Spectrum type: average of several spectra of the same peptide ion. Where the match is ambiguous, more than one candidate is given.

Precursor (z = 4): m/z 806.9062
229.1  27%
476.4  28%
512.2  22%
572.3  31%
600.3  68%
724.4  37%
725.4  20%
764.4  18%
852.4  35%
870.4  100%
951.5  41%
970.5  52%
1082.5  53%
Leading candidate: QDLATGGVQVLSSTFLDETPSLAPNGTMVIY
P(correct): 60%
Peak identities: b10-H2O^2 = 476.4; b5-NH3 = 512.2; b8-H2O = 724.4; b9-H2O = 852.4; b9 = 870.4; b10-H2O = 951.5; b11 = 1082.5

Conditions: Species of origin: Escherichia coli. Fragmentation used: HCD. Low-resolution MS/MS; allow 0.5 m/z on fragment masses.